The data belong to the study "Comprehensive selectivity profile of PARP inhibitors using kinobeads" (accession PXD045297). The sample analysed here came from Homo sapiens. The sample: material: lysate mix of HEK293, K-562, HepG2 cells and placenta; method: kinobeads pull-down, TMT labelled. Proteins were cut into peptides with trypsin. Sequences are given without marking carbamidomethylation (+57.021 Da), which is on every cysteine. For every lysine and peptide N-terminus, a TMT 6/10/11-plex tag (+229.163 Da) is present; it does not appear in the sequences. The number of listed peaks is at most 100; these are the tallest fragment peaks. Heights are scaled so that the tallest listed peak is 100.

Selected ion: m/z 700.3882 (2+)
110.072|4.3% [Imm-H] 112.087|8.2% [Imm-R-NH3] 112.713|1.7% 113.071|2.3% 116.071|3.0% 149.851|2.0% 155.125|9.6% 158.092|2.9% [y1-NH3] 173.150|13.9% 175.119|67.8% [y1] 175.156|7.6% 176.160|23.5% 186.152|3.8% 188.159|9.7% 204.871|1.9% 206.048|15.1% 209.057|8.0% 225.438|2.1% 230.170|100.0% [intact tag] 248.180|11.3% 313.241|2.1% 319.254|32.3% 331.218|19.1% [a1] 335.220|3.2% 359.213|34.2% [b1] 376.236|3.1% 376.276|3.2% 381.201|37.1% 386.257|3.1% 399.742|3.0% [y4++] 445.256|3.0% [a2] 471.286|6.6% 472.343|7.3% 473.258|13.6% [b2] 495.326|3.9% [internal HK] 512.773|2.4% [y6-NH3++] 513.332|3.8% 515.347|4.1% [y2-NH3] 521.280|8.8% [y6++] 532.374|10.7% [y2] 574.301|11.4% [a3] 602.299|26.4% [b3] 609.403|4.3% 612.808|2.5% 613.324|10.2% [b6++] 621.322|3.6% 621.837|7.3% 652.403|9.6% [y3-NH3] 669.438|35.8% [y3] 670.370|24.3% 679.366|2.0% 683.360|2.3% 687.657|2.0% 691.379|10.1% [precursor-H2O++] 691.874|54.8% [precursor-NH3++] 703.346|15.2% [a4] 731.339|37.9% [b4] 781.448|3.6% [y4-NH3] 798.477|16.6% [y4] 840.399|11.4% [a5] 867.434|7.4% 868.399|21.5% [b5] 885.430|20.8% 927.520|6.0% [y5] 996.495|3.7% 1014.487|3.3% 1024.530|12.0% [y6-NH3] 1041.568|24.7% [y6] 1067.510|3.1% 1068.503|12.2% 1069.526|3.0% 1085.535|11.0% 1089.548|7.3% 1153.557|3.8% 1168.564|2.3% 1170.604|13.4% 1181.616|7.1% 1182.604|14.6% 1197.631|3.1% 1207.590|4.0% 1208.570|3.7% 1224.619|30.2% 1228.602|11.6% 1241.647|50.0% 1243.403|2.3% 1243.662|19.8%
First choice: ENEEHKR - high, 95%
Modifications: only the fixed ones | Formula: C53[13C]8H100N16[15N]2O19 | Theoretical neutral mass: 1398.7621 Da | Error: -0.2 ppm | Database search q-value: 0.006 | Protein match: TRAF2 and NCK-interacting protein kinase (TNIK, Q9UKE5) | Residues: 379-385 | Organism: Homo sapiens | Measured neutral mass: 1398.762 Da